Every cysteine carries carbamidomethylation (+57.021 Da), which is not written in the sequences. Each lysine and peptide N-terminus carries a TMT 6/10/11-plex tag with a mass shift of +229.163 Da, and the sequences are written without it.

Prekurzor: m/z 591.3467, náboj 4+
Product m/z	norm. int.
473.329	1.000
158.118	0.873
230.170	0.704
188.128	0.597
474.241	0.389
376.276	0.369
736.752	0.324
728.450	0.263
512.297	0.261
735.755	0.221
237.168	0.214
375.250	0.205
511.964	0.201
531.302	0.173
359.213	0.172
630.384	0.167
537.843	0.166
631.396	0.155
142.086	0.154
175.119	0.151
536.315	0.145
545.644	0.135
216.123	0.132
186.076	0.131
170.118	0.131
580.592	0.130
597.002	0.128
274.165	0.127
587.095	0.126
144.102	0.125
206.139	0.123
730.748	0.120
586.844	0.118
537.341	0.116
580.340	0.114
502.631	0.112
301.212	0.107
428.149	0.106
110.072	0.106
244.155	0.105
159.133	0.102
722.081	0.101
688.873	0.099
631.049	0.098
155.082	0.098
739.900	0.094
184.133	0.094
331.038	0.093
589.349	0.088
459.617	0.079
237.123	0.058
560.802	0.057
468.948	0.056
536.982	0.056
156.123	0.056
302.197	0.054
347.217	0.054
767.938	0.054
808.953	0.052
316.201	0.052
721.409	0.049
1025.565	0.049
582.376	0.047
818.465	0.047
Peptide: EDSKKEETPGTPK [near certain, 99%]
Modified residues: only the fixed ones; Monoisotopic mass: 2361.3563 Da; Matched intensity: 42%; Cleavages seen: 9 of 12; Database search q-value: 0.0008; Protein: Translocation protein SEC62 (Sec62, Q8BU14); Location: 148-160; Organism: Mus musculus; Precursor neutral mass: 2361.358 Da
What each peak is: 230.170 tag ion; 237.168 y2++; 316.201 y4++; 359.213 b1; 376.276 y1; 468.948 b6+++; 473.329 y2; 474.241 b2; 511.964 b7+++; 512.297 b7+++ M+1; 545.644 b8+++; 586.844 prec-H2O++++; 587.095 prec-NH3++++; 597.002 b10+++; 630.384 y11+++; 631.396 y4; 728.450 y5; 808.953 b8-H2O++

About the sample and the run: Species: Mus musculus. Sample details: strain: C57BL/6 background; material: tibialis anterior muscle; health: mixed: healthy and Duchenne muscular dystrophy models; time: 80 weeks of age; multiplexed genotypes: wild type, mdx, mdx52 (3 mice each); fraction: IEF fraction 72. Proteins were subjected to digestion with trypsin. The measurements used Q Exactive as the mass spectrometer and HCD for fragmentation.